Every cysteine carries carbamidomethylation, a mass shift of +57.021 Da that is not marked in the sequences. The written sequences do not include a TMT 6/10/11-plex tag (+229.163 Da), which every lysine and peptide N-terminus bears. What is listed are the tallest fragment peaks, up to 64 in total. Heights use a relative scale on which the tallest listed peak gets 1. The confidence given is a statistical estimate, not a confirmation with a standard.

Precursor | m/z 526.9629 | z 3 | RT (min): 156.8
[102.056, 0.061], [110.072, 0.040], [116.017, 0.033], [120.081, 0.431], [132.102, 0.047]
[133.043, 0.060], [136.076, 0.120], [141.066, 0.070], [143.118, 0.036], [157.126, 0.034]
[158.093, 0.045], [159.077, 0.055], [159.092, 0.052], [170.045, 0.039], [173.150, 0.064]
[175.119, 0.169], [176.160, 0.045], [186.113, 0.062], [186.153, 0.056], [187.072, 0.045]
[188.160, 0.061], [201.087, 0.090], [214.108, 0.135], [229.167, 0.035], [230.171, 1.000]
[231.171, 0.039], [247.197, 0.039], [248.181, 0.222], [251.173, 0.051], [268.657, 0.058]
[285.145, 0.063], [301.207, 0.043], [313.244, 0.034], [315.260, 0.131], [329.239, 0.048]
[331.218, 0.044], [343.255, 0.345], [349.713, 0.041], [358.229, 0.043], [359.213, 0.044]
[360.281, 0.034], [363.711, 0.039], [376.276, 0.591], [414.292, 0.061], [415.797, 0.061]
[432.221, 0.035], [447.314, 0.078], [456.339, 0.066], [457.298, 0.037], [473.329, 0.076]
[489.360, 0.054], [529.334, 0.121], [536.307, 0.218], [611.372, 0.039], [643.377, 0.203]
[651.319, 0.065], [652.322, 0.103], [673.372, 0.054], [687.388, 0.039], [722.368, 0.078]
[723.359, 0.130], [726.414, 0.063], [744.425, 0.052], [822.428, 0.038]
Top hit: LWNTLGECK
How sure: firm
Could also be: -
Modified residues: only the fixed ones
Chemical formula: C65[13C]8H117N15[15N]2O19S
Calculated mass: 1577.8641 Da
Backbone bonds with an ion: 7 of 8
Measured neutral mass: 1577.867 Da
Ions assigned:
[102.056, 0.061] (imm. E), [110.072, 0.040] (none), [116.017, 0.033] (none), [120.081, 0.431] (none), [132.102, 0.047] (none)
[133.043, 0.060] (imm. C(cam)), [136.076, 0.120] (none), [141.066, 0.070] (none), [143.118, 0.036] (none), [157.126, 0.034] (none)
[158.093, 0.045] (none), [159.077, 0.055] (none), [159.092, 0.052] (imm. W), [170.045, 0.039] (none), [173.150, 0.064] (none)
[175.119, 0.169] (none), [176.160, 0.045] (none), [186.113, 0.062] (none), [186.153, 0.056] (none), [187.072, 0.045] (none)
[188.160, 0.061] (none), [201.087, 0.090] (none), [214.108, 0.135] (none), [229.167, 0.035] (none), [230.171, 1.000] (intact tag)
[231.171, 0.039] (none), [247.197, 0.039] (none), [248.181, 0.222] (none), [251.173, 0.051] (none), [268.657, 0.058] (y2^2)
[285.145, 0.063] (none), [301.207, 0.043] (none), [313.244, 0.034] (none), [315.260, 0.131] (a1), [329.239, 0.048] (none)
[331.218, 0.044] (none), [343.255, 0.345] (b1), [349.713, 0.041] (none), [358.229, 0.043] (none), [359.213, 0.044] (none)
[360.281, 0.034] (none), [363.711, 0.039] (none), [376.276, 0.591] (y1), [414.292, 0.061] (none), [415.797, 0.061] (none)
[432.221, 0.035] (none), [447.314, 0.078] (none), [456.339, 0.066] (none), [457.298, 0.037] (none), [473.329, 0.076] (none)
[489.360, 0.054] (none), [529.334, 0.121] (b2), [536.307, 0.218] (y2), [611.372, 0.039] (none), [643.377, 0.203] (b3)
[651.319, 0.065] (none), [652.322, 0.103] (none), [673.372, 0.054] (none), [687.388, 0.039] (none), [722.368, 0.078] (y4)
[723.359, 0.130] (none), [726.414, 0.063] (b4-H2O), [744.425, 0.052] (b4), [822.428, 0.038] (none)

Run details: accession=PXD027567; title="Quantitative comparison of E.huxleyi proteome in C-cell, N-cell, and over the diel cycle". Sample from Emiliania huxleyi. The proteins were cleaved with trypsin. Run on Q Exactive HF, fragmented with HCD.